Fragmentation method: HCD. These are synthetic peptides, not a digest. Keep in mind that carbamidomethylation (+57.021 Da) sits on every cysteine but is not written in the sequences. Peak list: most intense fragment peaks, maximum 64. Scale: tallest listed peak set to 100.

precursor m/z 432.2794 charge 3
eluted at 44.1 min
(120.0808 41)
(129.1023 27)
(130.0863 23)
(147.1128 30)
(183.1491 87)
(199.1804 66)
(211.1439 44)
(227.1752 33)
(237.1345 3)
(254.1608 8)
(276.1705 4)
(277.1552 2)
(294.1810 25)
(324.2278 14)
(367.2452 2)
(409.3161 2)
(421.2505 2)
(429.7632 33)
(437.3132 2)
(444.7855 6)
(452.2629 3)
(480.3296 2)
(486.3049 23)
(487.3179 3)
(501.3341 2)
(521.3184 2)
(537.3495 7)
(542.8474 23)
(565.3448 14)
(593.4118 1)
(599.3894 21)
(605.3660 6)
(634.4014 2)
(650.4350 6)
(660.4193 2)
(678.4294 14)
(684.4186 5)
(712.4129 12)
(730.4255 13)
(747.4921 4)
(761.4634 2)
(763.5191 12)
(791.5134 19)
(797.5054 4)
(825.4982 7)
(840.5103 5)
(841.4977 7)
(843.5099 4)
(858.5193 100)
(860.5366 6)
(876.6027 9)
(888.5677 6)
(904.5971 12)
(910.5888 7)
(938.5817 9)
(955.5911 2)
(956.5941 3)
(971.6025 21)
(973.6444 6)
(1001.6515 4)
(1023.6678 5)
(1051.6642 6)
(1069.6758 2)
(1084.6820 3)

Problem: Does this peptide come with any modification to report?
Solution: No, none.

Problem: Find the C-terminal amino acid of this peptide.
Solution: K = lysine.

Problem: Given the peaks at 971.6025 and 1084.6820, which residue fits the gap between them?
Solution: The residue mass of leucine or isoleucine (L/I) is 113.0841, which matches the gap of 113.0795.

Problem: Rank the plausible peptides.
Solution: PLIIPRPTIFK
Posterior probability: 99%
Competing matches: none close

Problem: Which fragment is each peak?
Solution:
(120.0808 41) [imm F]
(129.1023 27) [y1-H2O]
(130.0863 23) [y1-NH3]
(147.1128 30) [y1]
(183.1491 87) [a2]
(199.1804 66) [internal LI-CO]
(211.1439 44) [b2]
(227.1752 33) [internal LI]
(237.1345 3) [unknown]
(254.1608 8) [internal PR]
(276.1705 4) [y2-H2O]
(277.1552 2) [y2-NH3]
(294.1810 25) [y2]
(324.2278 14) [b3]
(367.2452 2) [internal IPR]
(409.3161 2) [a4]
(421.2505 2) [y7-NH3²⁺]
(429.7632 33) [y7²⁺]
(437.3132 2) [b4]
(444.7855 6) [b8²⁺]
(452.2629 3) [internal PRPT]
(480.3296 2) [internal IIPR]
(486.3049 23) [y8²⁺]
(487.3179 3) [unknown]
(501.3341 2) [b9²⁺]
(521.3184 2) [unknown]
(537.3495 7) [unknown]
(542.8474 23) [y9²⁺]
(565.3448 14) [internal PRPTI]
(593.4118 1) [unknown]
(599.3894 21) [y10²⁺]
(605.3660 6) [y5]
(634.4014 2) [unknown]
(650.4350 6) [unknown]
(660.4193 2) [unknown]
(678.4294 14) [unknown]
(684.4186 5) [unknown]
(712.4129 12) [internal PRPTIF]
(730.4255 13) [unknown]
(747.4921 4) [unknown]
(761.4634 2) [y6]
(763.5191 12) [unknown]
(791.5134 19) [unknown]
(797.5054 4) [unknown]
(825.4982 7) [unknown]
(840.5103 5) [y7-H2O]
(841.4977 7) [y7-NH3]
(843.5099 4) [unknown]
(858.5193 100) [y7]
(860.5366 6) [unknown]
(876.6027 9) [unknown]
(888.5677 6) [b8]
(904.5971 12) [unknown]
(910.5888 7) [unknown]
(938.5817 9) [unknown]
(955.5911 2) [unknown]
(956.5941 3) [unknown]
(971.6025 21) [y8]
(973.6444 6) [unknown]
(1001.6515 4) [b9]
(1023.6678 5) [unknown]
(1051.6642 6) [unknown]
(1069.6758 2) [unknown]
(1084.6820 3) [y9]

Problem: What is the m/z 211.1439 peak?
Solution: The signal at m/z 211.1439 is annotated b2: the first 2 residues (PL), charge 1+.